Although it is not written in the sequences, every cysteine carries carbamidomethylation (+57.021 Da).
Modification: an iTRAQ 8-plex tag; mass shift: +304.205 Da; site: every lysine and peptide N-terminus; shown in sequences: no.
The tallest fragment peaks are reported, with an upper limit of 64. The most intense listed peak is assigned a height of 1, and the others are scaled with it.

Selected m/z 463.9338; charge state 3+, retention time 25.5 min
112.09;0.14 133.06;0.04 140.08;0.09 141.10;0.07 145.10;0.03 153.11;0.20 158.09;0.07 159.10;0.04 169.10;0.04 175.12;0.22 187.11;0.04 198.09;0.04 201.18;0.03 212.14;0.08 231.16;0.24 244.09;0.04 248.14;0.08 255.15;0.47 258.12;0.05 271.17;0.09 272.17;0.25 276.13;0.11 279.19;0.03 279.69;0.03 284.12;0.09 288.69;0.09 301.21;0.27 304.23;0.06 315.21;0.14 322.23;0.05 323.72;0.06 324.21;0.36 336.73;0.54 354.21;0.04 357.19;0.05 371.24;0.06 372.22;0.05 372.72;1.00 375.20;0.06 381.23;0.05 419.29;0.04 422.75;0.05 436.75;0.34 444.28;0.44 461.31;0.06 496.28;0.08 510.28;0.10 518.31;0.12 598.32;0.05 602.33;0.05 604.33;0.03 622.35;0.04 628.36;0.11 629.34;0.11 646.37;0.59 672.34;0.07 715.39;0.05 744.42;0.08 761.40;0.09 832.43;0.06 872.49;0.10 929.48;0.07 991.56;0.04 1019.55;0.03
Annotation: 175.12: y1, 272.17: y2, 371.24: y3, 518.31: y4, 646.37: y5, 761.40: y6, 832.43: y7, 929.48: y8, 461.31: b1, 231.16: b1++, 279.69: b2++, 315.21: b3++, 744.42: b4, 372.72: b4++, 872.49: b5, 436.75: b5++, 1019.55: b6, 510.28: b6++, 158.09: y1-NH3, 255.15: y2-NH3, 354.21: y3-NH3, 629.34: y5-NH3, 271.17: b2-NH3++, 991.56: a6, 141.10: int(PA-CO), 169.10: int(PA), 244.09: int(N(deam)Q), 248.14: int(QF-CO), 276.13: int(QF), 284.12: int(PAN(deam)), 375.20: int(QFV), 112.09: imm. R-NH3
Plausible peptides:
1. RPAN(deam)QFVPR - 99%
Formula: C55[13C]7H100N19[15N]O16
Mass error: -2.6 ppm
Backbone bonds with an ion: 8 of 8
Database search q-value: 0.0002
Residues the ladder does not order: none

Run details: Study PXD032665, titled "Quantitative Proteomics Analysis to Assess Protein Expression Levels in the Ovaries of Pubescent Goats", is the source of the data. The sample is from Capra hircus. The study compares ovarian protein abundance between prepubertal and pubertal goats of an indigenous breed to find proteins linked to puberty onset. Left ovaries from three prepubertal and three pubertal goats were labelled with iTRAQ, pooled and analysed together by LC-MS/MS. Recorded for this sample: strain: Anhui white goat; material: ovary; itraq mix: prepubertal and pubertal ovaries. For digestion, trypsin was used. Measurements were performed with Q Exactive HF as the instrument.